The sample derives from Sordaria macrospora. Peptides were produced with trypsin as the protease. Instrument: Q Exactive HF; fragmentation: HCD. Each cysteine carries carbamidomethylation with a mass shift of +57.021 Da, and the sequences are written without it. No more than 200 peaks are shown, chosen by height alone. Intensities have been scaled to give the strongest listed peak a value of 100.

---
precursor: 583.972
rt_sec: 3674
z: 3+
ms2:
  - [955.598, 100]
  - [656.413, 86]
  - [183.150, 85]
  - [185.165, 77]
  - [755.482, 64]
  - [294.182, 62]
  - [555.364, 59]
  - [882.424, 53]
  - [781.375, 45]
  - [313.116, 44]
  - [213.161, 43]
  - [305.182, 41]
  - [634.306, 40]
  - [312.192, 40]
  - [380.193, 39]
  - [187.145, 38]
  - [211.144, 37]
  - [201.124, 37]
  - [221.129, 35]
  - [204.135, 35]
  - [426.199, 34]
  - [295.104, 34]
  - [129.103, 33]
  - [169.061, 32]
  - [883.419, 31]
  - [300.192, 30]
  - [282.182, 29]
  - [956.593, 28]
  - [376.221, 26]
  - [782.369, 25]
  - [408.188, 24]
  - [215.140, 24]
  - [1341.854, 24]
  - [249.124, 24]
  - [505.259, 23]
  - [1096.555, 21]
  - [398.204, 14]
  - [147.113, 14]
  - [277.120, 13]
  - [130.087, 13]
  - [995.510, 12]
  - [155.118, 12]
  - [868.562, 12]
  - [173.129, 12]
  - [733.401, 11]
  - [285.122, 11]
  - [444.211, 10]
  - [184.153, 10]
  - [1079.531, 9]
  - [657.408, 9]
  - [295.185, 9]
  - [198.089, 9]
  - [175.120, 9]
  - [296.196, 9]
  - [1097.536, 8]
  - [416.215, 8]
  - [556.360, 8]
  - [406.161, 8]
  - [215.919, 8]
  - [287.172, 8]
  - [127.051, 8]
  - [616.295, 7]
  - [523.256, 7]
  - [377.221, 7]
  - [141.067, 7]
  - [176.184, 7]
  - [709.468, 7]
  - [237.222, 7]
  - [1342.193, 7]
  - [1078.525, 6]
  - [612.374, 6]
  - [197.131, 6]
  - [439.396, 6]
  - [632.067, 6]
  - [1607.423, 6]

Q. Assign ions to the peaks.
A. 147.113: y1 +K; 204.135: y2 +G; 305.182: y3 +T; 376.221: y4 +A; 505.259: y5 +E; 634.306: y6 +E; 781.375: y7 +F; 882.424: y8 +T; 995.510: y9 +L; 1096.555: y10 +T; 444.211: b5; 129.103: y1-H2O; 130.087: y1-NH3; 287.172: y3-H2O; 616.295: y6-H2O; 1079.531: y10-NH3; 169.061: b2-H2O; 313.116: b4-H2O; 426.199: b5-H2O; 523.256: b6-H2O; 416.215: a5; 294.182: int PIT-H2O; 312.192: int PIT; 406.161: int FEE; 295.185: int PIT-H2O isotope; 377.221: y4 isotope

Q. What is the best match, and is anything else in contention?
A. EGGSIPITLTFEEATGK
Match confidence: 99%